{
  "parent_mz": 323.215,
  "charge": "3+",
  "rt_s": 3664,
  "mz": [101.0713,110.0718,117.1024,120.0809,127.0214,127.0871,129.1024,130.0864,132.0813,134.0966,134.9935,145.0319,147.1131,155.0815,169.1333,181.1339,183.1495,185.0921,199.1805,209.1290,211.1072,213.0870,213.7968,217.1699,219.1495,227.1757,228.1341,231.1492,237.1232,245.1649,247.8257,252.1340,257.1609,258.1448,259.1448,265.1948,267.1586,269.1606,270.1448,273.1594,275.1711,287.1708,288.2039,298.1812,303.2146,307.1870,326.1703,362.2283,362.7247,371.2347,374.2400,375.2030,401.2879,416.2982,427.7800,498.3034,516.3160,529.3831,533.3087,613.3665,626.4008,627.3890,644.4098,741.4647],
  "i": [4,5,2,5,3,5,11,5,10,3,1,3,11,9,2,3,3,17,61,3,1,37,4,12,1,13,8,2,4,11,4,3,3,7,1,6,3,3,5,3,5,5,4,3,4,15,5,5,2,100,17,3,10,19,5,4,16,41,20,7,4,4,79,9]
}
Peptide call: ILPDILRK
Probability: 0.99
PTMs: none; Molecular formula: C45H82N12O11; Calculated mass: 966.6226 Da; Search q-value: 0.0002; From protein: Cystathionine beta-synthase (Cbs, Q91WT9); Protein's organism: Mus musculus; Observed mass: 966.623 Da; Order not fixed by the main ion series: none
Marked peaks: 371.2347 -> y6^2; 644.4098 -> y5; 199.1805 -> a2; 529.3831 -> y4; 213.0870 -> int. PD; 416.2982 -> y3; 185.0921 -> int. PD-28; 227.1757 -> b2; 147.1131 -> y1; 129.1024 -> y1-18; 741.4647 -> y6; 265.1948 -> y4^2; 427.7800 -> y7^2; 130.0864 -> y1-17; 362.2283 -> y6-18^2; 326.1703 -> int. LPD; 247.8257 -> y6^3; 627.3890 -> y5-17; 303.2146 -> y2; 626.4008 -> y5-18; 498.3034 -> int. DILR; 362.7247 -> y6-17^2

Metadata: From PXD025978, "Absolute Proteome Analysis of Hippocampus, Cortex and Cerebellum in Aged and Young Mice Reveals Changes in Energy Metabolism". The material is from Mus musculus. Conditions of this sample: strain: C57BL/10J; extract: SDS lysate, MED FASP LysC and trypsin digest. Proteolysis was carried out with trypsin. The fragmentation method was HCD, and the measurements were made on Q Exactive HF.